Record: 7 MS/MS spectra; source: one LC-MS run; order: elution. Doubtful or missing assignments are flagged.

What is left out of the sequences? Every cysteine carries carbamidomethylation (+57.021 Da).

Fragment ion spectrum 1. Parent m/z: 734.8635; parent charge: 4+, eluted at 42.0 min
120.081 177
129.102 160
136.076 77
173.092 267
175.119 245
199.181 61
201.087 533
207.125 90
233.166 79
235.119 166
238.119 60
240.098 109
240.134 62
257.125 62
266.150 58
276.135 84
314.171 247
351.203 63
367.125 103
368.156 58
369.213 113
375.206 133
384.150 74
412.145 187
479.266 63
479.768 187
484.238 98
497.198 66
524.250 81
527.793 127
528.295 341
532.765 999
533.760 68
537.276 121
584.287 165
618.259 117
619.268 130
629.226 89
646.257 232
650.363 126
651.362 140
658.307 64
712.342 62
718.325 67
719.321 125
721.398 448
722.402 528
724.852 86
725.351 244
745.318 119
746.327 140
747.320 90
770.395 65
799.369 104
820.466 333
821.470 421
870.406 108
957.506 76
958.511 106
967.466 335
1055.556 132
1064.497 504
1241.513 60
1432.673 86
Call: AELFQQEQQSADKPASLPPASQASNHR isolated at M+1
P(correct): 85%
Other candidates: none in contention
PTMs: none; Elemental formula: C124H195N39O44; Calculated mass: 2934.4220 Da; Measured neutral mass: 2935.425 Da (M+1 peak); Stretches of unproven order: F4-L17, S24-H26
Annotation: 175.12 = y1; 257.13 = y4++; 584.29 = y5; 712.34 = y6; 238.12 = y6+++; 799.37 = y7; 870.41 = y8; 967.47 = y9; 484.24 = y9++; 532.77 = y10++; 1432.67 = y26++; 201.09 = b2; 314.17 = b3; 524.25 = y10-NH3++; 173.09 = a2; 266.15 = int. PPA; 369.21 = int. PASL; 120.08 = F immonium

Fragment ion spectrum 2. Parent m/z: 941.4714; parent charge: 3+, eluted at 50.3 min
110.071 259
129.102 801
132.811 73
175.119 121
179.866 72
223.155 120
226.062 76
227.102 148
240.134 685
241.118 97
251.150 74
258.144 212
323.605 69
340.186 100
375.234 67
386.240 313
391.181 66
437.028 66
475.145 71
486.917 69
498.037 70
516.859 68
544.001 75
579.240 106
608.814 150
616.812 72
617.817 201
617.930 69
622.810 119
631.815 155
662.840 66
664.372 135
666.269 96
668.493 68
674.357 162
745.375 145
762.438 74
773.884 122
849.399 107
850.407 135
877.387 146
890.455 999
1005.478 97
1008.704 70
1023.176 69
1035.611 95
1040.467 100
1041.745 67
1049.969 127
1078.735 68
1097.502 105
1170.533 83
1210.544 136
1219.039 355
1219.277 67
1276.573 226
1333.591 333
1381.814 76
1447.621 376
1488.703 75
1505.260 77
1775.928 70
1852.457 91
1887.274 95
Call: KEKPELSEPSHLNGPSSDPEAAFLSR
P(correct): 90%
Other candidates: none in contention
PTMs: none; Elemental formula: C122H192N34O43; Calculated mass: 2821.3883 Da; Measured neutral mass: 2821.392 Da; Stretches of unproven order: K1-E2, E5-S10, L12-N13, P15-S17, P19-E20, A21-F23, L24-S25
Annotation: 175.12 = y1; 375.23 = y3; 664.37 = y6; 890.46 = y8; 1005.48 = y9; 849.40 = y16++; 1170.53 = y22++; 258.14 = b2; 386.24 = b3; 631.82 = b11++; 745.38 = b13++; 773.88 = b14++; 1040.47 = y20-H2O++; 1097.50 = y21-NH3++; 1210.54 = y23-NH3++; 240.13 = b2-H2O; 241.12 = b2-NH3; 622.81 = b11-H2O++; 340.19 = int. PEL; 110.07 = H immonium

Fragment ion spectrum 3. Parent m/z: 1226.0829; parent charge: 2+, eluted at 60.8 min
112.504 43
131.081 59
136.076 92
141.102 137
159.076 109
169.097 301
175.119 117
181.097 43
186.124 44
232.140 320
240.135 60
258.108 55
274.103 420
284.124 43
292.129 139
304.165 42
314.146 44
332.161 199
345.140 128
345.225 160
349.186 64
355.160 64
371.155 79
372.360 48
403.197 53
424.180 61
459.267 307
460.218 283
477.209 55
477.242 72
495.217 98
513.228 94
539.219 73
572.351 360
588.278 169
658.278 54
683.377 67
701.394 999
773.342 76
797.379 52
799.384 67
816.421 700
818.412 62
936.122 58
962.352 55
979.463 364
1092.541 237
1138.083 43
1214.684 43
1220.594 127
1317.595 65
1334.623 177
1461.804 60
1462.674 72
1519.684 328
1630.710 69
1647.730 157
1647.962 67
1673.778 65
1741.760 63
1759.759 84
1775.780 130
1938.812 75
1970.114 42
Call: SADAPAYQQGQNQLYN(deam)ELNLGR
P(correct): 98%
Other candidates: none in contention
PTMs: deamidation on N16; Elemental formula: C104H159N31O38; Calculated mass: 2450.1462 Da; Measured neutral mass: 2450.151 Da; Stretches of unproven order: S1-A2, P5-A6, Y7-Y15
Annotation: 175.12 = y1; 232.14 = y2; 345.23 = y3; 459.27 = y4; 572.35 = y5; 701.39 = y6; 816.42 = y7; 159.08 = b2; 274.10 = b3; 345.14 = b4; 513.23 = b6; 683.38 = y6-H2O; 424.18 = b5-H2O; 495.22 = b6-H2O; 658.28 = b7-H2O; 131.08 = a2; 141.10 = int. AP-CO; 169.10 = int. AP; 240.14 = int. APA; 258.11 = int. ADA; 284.12 = int. DAP; 292.13 = int. YQ; 314.15 = int. QQG; 332.16 = int. PAY; 355.16 = int. ADAP; 403.20 = int. APAY; 460.22 = int. PAYQ; 477.21 = int. YQQG; 588.28 = int. PAYQQ; 136.08 = Y immonium

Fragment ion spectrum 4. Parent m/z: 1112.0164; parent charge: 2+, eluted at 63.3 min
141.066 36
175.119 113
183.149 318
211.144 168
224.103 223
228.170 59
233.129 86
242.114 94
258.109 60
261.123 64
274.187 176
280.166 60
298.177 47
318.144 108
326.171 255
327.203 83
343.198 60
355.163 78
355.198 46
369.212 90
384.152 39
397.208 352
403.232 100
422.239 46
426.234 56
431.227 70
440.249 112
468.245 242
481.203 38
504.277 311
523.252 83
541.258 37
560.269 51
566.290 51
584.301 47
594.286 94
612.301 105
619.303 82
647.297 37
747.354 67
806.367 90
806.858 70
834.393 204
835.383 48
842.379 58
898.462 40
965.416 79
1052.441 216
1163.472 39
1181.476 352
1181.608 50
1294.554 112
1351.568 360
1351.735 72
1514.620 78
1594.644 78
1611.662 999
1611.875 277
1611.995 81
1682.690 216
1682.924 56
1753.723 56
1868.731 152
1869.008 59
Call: GSPLN(deam)AAPYGIESMSQDTEVR
P(correct): 98%
Other candidates: none in contention
PTMs: deamidation on N5; Elemental formula: C93H147N25O36S; Calculated mass: 2222.0161 Da; Measured neutral mass: 2222.018 Da; Stretches of unproven order: G1-P3, N5-A6, P8-M14
Annotation: 175.12 = y1; 274.19 = y2; 403.23 = y3; 504.28 = y4; 619.30 = y5; 747.35 = y6; 834.39 = y7; 806.37 = y14++; 242.11 = b3; 355.20 = b4; 541.26 = b6; 612.30 = b7; 224.10 = b3-H2O; 523.25 = b6-H2O; 594.29 = b7-H2O; 327.20 = a4; 584.30 = a7; 258.11 = int. N(deam)AA; 280.17 = int. SPL-H2O; 298.18 = int. SPL; 318.14 = int. PYG; 326.17 = int. PLN(deam); 355.16 = int. N(deam)AAP; 397.21 = int. PLN(deam)A; 431.23 = int. PYGI; 468.25 = int. PLN(deam)AA; 560.27 = int. PYGIE

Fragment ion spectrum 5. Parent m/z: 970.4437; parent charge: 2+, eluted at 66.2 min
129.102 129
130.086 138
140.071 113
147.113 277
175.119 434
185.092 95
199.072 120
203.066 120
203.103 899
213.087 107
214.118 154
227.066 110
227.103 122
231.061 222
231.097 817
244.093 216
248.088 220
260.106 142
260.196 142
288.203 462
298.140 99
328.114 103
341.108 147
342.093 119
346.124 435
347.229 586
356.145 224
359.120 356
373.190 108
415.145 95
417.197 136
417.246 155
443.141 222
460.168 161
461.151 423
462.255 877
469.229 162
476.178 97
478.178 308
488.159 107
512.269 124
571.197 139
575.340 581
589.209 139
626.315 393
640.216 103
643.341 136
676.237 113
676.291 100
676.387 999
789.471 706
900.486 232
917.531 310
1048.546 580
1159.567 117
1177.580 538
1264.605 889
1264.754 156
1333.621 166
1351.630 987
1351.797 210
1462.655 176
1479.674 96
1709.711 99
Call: TEDN(deam)QSSEMQLTIDSLK
P(correct): 65%
Other candidates: TEDNQ(deam)SSEMQLTIDSLK (prob. 35%)
Measured neutral mass: 1938.873 Da
Annotation (first sequence): 147.11 = y1; 260.20 = y2; 347.23 = y3; 462.26 = y4; 575.34 = y5; 676.39 = y6; 789.47 = y7; 917.53 = y8; 231.10 = b2; 346.12 = b3; 461.15 = b4; 589.21 = b5; 676.24 = b6; 129.10 = y1-H2O; 130.09 = y1-NH3; 213.09 = b2-H2O; 328.11 = b3-H2O; 443.14 = b4-H2O; 571.20 = b5-H2O; 203.10 = a2; 203.07 = int. DS; 231.06 = int. DN(deam); 244.09 = int. N(deam)Q; 260.11 = int. MQ; 359.12 = int. DN(deam)Q; 373.19 = int. MQL; 417.20 = int. TIDS; 476.18 = int. SEMQ; 488.16 = int. EDN(deam)Q

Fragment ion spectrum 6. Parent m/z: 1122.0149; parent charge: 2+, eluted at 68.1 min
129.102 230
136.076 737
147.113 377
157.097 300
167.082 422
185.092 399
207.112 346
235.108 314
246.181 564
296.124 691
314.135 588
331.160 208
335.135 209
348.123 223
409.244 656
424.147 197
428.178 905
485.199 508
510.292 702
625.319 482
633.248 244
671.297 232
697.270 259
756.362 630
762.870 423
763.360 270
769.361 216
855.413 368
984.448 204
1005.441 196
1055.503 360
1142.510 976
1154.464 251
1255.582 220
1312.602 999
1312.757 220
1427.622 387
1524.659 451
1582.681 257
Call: YAPSENGPN(deam)GISAEVMDTYVK
P(correct): 80%
Other candidates: YAPSEN(deam)GPNGISAEVMDTYVK (prob. 15%)
Measured neutral mass: 2242.015 Da
Annotation (first sequence): 147.11 = y1; 246.18 = y2; 409.24 = y3; 510.29 = y4; 625.32 = y5; 756.36 = y6; 1055.50 = y9; 762.87 = y14++; 235.11 = b2; 129.10 = y1-H2O; 207.11 = a2; 296.12 = int. PSE-H2O; 314.14 = int. PSE; 348.12 = int. MDT; 428.18 = int. PSEN; 485.20 = int. PSENG; 136.08 = Y immonium

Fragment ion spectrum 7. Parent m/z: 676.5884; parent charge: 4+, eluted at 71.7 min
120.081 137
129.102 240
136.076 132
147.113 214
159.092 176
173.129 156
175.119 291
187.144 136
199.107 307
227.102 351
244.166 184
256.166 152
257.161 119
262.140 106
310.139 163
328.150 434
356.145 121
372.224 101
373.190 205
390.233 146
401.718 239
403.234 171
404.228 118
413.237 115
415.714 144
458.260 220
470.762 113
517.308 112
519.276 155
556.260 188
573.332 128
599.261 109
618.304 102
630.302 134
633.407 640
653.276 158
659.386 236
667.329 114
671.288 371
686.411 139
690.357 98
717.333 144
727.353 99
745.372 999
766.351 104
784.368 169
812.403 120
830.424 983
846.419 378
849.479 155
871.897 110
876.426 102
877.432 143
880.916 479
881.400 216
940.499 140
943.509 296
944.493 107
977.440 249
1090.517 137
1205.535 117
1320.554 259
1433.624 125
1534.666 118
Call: KKDEESLIPETIDDLMTPEEKDK
P(correct): 99%
Other candidates: none in contention
PTMs: none; Elemental formula: C115H191N27O45S; Calculated mass: 2702.3208 Da; Measured neutral mass: 2702.324 Da; Stretches of unproven order: S6-L7, P9-M16, P18-E19
Annotation: 147.11 = y1; 262.14 = y2; 390.23 = y3; 519.28 = y4; 745.37 = y6; 373.19 = y6++; 846.42 = y7; 880.92 = y15++; 129.10 = b2++; 372.22 = b3; 630.30 = b5; 830.42 = b7; 415.71 = b7++; 943.51 = b8; 310.14 = int. PET-H2O; 328.15 = int. PET; 356.15 = int. PEE; 556.26 = int. PETID; 671.29 = int. PETIDD

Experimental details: In terms of species, the sample is from Homo sapiens. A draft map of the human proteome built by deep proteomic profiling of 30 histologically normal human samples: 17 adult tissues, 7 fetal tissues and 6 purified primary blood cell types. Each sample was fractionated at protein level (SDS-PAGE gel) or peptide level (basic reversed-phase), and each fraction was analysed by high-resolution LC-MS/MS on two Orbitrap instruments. Sample conditions: clinical group: histologically normal; time: adult; material: CD8+ T cells; extract: basic reversed-phase peptide fractionation; method: basic reversed-phase fractionation, LTQ Orbitrap Elite; fraction: 03. The digestion used trypsin. MS/MS fragmentation: HCD.